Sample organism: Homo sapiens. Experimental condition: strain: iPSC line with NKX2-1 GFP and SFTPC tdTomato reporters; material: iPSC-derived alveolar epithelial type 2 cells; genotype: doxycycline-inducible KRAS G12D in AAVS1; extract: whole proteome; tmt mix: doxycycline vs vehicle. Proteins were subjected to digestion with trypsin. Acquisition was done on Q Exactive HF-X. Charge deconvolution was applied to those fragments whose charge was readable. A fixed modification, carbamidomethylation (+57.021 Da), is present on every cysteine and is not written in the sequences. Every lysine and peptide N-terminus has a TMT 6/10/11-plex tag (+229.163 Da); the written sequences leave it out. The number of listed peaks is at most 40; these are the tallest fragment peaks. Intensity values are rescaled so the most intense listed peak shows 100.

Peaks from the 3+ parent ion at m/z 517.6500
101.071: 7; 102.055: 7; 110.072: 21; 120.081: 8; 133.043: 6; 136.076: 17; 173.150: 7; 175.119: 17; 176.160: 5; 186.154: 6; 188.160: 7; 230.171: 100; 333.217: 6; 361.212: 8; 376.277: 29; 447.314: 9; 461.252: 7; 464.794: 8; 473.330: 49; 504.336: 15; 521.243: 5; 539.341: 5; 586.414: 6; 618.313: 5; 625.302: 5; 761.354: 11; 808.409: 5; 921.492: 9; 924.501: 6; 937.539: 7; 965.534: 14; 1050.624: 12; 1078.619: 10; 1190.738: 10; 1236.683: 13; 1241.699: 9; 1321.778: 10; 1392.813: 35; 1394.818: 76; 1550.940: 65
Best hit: MCSKLPK
Estimated probability: 99%
Formula: C60[13C]12H126N13[15N]3O16S2
Calculated mass: 1549.9293 Da
Share of listed intensity explained: 50%
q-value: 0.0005
Source protein: Prosaposin (PSAP, P07602)
Location: 345-351
Protein's organism: Homo sapiens
Measured neutral mass: 1549.928 Da
Order not shown by the fragments: S3-K4
Interpreted peaks: intact tag at 230.171, precursor at 1550.940, y2 at 473.330, y1 at 376.277, b4 at 965.534, a5 at 1050.624, y6 at 1190.738, b5 at 1078.619, b1 at 361.212, a4 at 937.539, a1 at 333.217, imm. C(cam) at 133.043, y3 at 586.414, b2 at 521.243